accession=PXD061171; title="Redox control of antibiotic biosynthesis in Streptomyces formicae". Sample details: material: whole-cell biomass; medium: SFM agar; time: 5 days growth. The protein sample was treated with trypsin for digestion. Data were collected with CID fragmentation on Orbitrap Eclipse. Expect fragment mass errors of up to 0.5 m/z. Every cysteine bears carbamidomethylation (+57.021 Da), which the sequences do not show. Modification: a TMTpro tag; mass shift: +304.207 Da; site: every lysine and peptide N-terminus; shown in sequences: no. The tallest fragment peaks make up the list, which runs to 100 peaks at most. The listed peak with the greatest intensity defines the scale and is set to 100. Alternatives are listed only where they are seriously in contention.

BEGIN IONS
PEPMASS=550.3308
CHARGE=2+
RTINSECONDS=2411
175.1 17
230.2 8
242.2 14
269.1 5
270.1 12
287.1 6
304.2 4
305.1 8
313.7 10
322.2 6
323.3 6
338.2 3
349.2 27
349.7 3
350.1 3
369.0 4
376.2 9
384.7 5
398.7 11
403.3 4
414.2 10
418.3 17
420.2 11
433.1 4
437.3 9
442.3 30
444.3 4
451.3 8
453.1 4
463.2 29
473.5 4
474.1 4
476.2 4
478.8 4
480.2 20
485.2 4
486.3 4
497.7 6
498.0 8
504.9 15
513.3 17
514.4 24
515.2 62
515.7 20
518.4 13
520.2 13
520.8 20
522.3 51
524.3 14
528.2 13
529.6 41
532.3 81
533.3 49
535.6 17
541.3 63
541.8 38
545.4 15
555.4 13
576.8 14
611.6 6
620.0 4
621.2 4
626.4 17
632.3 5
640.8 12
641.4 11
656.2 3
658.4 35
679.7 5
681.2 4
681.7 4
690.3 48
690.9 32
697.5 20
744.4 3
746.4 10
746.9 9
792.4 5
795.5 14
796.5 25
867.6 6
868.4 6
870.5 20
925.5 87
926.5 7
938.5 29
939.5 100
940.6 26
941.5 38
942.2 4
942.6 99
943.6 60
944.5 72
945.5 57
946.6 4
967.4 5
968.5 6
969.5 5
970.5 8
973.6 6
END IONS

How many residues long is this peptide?
It contains 7 residues.

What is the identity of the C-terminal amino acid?
Arginine, symbol R.

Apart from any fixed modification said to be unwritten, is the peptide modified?
No.

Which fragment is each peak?
175.1,y1 +R
304.2,y2 +E
403.3,y3 +V
545.4,y5 +AA
658.4,y6 +L
442.3,b1 +H
555.4,b2 +L
626.4,b3 +A
697.5,b4 +A
796.5,b5 +V
925.5,b6 +E
287.1,y2-17
414.2,a1
541.3,prec-18^2
926.5,b6 isotope

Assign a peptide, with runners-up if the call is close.
HLAAVER
Chance of being right: 98%

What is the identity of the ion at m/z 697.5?
m/z 697.5, ion b4, the first 4 residues (HLAA), charge 1+.